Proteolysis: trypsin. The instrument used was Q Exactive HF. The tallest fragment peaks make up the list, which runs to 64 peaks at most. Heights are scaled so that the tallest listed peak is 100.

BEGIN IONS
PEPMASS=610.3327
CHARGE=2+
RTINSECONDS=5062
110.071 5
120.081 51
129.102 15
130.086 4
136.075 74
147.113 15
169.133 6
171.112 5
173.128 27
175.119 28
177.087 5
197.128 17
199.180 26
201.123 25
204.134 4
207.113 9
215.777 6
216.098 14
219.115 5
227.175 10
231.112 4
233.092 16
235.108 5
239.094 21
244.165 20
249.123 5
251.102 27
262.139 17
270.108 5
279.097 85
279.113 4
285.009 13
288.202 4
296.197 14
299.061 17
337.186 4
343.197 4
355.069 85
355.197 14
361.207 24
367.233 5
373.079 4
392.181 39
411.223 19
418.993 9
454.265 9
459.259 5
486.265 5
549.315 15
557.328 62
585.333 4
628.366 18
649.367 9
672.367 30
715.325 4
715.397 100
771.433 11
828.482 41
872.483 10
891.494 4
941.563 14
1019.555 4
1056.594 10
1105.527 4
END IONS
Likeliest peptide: YDLISAPVVDK
Estimated confidence: 99%
PTMs: none | Mass error: +1.0 ppm | Precursor neutral mass: 1218.651 Da | Stretches of unproven order: P7-V8
Peak assignments:
129.102	y1-H2O
130.086	y1-NH3
136.075	Y immonium
147.113	y1
169.133	int(PV-CO)
197.128	int(PV)
199.180	int(LI-CO)
227.175	int(LI)
251.102	a2
262.139	y2
279.097	b2
296.197	int(PVV)
343.197	y3-H2O
355.197	int(SAPV)
361.207	y3
367.233	int(APVV)
392.181	b3
411.223	int(PVVD)
557.328	y5
628.366	y6
715.397	y7
828.482	y8
941.563	y9
1056.594	y10
Probable co-eluting peptide: SLFTVSVGGQPK (2+), giving b2 201.123, y2 244.165, y5 486.265, y6 585.333, y7 672.367, y8 771.433, y9 872.483, y10 1019.555